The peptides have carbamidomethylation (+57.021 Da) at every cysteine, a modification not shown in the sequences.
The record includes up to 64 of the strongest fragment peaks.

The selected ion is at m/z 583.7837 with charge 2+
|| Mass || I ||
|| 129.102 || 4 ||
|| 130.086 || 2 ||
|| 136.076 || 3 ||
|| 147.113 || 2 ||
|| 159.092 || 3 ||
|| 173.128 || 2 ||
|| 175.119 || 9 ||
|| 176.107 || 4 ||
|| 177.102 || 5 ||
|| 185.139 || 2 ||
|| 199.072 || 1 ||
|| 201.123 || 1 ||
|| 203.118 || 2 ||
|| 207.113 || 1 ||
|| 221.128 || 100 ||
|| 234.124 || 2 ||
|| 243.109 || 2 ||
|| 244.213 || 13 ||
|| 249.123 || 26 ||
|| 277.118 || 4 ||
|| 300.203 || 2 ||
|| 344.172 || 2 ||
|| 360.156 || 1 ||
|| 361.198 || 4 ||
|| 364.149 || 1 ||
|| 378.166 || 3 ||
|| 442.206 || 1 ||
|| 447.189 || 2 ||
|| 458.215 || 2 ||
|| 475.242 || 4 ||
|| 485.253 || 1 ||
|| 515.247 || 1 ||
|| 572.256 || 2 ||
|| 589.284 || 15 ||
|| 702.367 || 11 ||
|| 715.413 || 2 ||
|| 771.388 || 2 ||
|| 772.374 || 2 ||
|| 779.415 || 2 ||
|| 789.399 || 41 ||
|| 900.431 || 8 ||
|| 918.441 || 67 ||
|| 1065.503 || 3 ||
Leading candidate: TFESLNNWR
Certainty: 99%
Other candidates: -
Mods: none; Molecular formula: C52H75N15O16; Monoisotopic mass: 1165.5516 Da; Matched intensity: 86%; Bond coverage: 8 of 8; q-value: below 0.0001; Organism: Entamoeba histolytica; Precursor neutral mass: 1165.553 Da
Matched peaks: a2 221.128; y7 918.441; y6 789.399; b2 249.123; y4 589.284; y5 702.367; y1 175.119; y7-H2O 900.431; int. FE 277.118; y2 361.198; y3 475.242; y8 1065.503; b3 378.166; W immonium 159.092; int. SL-CO 173.128; y4-NH3 572.256; y2-NH3 344.172; y3-NH3 458.215; y6-H2O 771.388; b4-H2O 447.189; y6-NH3 772.374; int. SL 201.123; int. FES 364.149; b3-H2O 360.156

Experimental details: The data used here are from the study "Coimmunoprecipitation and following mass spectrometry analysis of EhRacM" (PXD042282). The sample was sourced from Entamoeba histolytica HM-1:IMSS. Conditions of this sample: strain: HM-1:IMSS; material: trophozoites; genotype: HA-EhRacM overexpression; treatment: DSP crosslinking; medium: BIS medium; extract: anti-HA co-immunoprecipitation eluate. The peptides come from proteins digested with trypsin. Analysis was carried out on Orbitrap Fusion Lumos.